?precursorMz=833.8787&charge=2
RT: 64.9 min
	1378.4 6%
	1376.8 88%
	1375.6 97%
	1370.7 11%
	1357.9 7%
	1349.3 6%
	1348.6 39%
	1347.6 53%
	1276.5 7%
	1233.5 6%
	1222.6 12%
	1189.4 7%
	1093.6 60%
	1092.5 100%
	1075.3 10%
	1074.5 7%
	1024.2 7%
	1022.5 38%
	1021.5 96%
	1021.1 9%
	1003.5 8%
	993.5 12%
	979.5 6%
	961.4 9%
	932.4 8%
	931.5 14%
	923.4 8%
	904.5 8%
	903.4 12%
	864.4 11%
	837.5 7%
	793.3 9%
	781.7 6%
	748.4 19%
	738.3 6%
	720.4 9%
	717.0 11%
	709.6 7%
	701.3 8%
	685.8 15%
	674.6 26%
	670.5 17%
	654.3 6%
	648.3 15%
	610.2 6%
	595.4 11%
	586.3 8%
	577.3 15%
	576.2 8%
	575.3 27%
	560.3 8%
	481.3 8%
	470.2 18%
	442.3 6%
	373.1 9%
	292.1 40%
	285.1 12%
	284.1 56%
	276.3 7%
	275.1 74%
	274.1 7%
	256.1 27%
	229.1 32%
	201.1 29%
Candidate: VETDFRTGDAPWWS
Conf.: 99%
Other candidates: none
PTMs: none | Precursor mass error: +0.3 ppm | Intensity explained: 58% | Neutral mass: 1665.743 Da
Peak labels:
m/z 1092.5: b(10)
m/z 1375.6: b(12)
m/z 1021.5: b(9)
m/z 1376.8: b(12) iso1
m/z 275.1: y(2)-NH3
m/z 1093.6: b(10) iso1
m/z 292.1: y(2)
m/z 1022.5: b(9) iso1
m/z 229.1: b(2)
m/z 201.1: a(2)
m/z 575.3: y(4)
m/z 748.4: b(6)
m/z 993.5: a(9)
m/z 1222.6: y(10)
m/z 595.4: b(11)++
m/z 720.4: a(6)
m/z 1003.5: b(9)-H2O
m/z 576.2: y(4) iso1
m/z 1074.5: b(10)-H2O
m/z 274.1: y(2)-H2O

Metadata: Species of origin: Arabidopsis thaliana. The digest was prepared with trypsin. Measured on Orbitrap Fusion (HCD). MS2 resolution: low (0.5 m/z tolerance).